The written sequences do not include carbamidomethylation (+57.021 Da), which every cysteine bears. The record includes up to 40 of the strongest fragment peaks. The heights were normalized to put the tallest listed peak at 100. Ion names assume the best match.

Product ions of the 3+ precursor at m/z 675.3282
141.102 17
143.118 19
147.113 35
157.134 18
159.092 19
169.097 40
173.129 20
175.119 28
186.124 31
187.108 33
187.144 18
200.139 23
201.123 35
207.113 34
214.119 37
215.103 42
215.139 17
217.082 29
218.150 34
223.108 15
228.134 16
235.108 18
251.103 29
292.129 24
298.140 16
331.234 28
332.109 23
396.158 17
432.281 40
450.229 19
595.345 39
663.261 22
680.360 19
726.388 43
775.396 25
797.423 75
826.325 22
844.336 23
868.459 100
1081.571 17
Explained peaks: 147.113 is y1, 186.124 is int VN-CO, 187.108 is a2, 187.144 is int TL-CO, 200.139 is y2-H2O, 201.123 is y2-NH3, 214.119 is int VN, 215.103 is b2, 215.139 is int TL, 217.082 is int DT, 218.150 is y2, 223.108 is int YS-CO, 251.103 is int YS, 298.140 is b3-H2O, 331.234 is y3, 332.109 is int DTD, 396.158 is int MYT, 432.281 is y4, 595.345 is y5, 663.261 is b6-H2O, 726.388 is y6, 797.423 is y7, 826.325 is b7-H2O, 844.336 is b7, 868.459 is y8, 1081.571 is y10
Peptide candidates:
1) VDTDYSYVNVAAMYTLAK [99%]
Chemical formula: C91H138N20O30S
Intensity explained: 73%
Backbone bonds with an ion: 11 of 17
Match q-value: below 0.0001
Taxon: Aliivibrio salmonicida
Precursor neutral mass: 2022.963 Da

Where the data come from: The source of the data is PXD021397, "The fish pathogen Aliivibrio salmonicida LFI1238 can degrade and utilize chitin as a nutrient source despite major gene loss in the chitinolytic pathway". The sample was prepared from Aliivibrio salmonicida LFI1238. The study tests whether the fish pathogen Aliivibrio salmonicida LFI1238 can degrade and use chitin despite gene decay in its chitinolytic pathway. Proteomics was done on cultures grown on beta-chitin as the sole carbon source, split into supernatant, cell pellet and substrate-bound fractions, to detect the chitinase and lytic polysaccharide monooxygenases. Sample details: strain: LFI1238; medium: minimal medium with 1% beta-chitin as sole carbon source; time: mid-exponential phase. Proteolysis was carried out with trypsin. Spectra were acquired by HCD fragmentation; the instrument was Q Exactive.